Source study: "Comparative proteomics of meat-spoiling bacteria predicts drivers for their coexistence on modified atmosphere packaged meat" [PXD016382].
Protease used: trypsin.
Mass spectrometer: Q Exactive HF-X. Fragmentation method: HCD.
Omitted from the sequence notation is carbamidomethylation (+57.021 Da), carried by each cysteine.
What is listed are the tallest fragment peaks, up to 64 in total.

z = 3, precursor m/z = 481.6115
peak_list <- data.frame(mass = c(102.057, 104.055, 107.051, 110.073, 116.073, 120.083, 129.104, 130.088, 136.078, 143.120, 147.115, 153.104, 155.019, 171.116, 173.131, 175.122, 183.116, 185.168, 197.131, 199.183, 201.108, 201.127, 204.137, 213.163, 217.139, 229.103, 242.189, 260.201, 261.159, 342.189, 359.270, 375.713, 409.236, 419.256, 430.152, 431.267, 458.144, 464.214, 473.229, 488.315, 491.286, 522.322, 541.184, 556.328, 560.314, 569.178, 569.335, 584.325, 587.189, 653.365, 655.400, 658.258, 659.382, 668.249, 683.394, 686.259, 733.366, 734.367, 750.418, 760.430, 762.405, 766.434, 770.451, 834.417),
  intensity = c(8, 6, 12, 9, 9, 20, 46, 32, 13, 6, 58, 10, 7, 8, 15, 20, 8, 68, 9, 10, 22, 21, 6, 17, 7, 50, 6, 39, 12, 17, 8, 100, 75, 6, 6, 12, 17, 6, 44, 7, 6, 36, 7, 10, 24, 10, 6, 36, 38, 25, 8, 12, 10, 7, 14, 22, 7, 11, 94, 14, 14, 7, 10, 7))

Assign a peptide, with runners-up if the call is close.
ARLDGAVTVEGLNK - 0.99

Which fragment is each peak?
102.06 = Imm-E; 129.10 = y1-18; 130.09 = y1-17; 147.12 = y1; 261.16 = y2; 431.27 = y4; 556.33 = a6; 560.31 = y5; 584.33 = b6; 655.40 = a7; 659.38 = y6; 683.39 = b7; 760.43 = y7; 766.43 = b8-18

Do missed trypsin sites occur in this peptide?
After R2; 1 in total.

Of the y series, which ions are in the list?
y1, y2, y4, y5, y6 and y7.

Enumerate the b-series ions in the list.
b6 and b7.